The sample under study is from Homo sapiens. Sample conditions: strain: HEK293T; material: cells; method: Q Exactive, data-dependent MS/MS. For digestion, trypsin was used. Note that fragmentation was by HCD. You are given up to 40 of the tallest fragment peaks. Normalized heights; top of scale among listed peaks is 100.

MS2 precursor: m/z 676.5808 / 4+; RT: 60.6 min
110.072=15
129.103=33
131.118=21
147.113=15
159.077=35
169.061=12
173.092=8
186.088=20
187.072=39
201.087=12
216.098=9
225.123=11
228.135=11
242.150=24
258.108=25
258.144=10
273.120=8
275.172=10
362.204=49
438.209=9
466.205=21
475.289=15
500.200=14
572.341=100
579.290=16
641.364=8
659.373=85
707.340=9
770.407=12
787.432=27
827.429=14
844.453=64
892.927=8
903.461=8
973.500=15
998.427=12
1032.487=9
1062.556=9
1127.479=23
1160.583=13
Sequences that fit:
- DAAAHLQTSHKPSAEDAEGQSPLSQK 99%
Modified residues: none
Molecular formula: C112H179N35O43
Calculated mass: 2702.2896 Da
Precursor error: +1.7 ppm
Explained intensity: 87%
Source protein: Nuclear receptor-binding factor 2 (NRBF2, Q96F24)
Order not shown by the fragments: D1-A2, A4-H5, Q7-H10, P12-A17
Annotation: 110.072 -> immonium H | 129.103 -> y1-H2O | 147.113 -> y1 | 159.077 -> a2 | 169.061 -> b2-H2O | 173.092 -> y3-NH3(2+) | 186.088 -> int. GQ | 187.072 -> b2 | 201.087 -> int. AE | 216.098 -> int. QS | 242.150 -> int. LQ | 258.108 -> b3 | 258.144 -> y2-NH3 | 273.120 -> int. GQS | 275.172 -> y2 | 362.204 -> y3 | 438.209 -> a5 | 466.205 -> b5 | 475.289 -> y4 | 500.200 -> int. PSAED | 572.341 -> y5 | 579.290 -> b6 | 641.364 -> y6-H2O | 659.373 -> y6 | 770.407 -> y7-NH3 | 787.432 -> y7 | 827.429 -> y8-NH3 | 844.453 -> y8 | 973.500 -> y9 | 1032.487 -> b10 | 1160.583 -> b11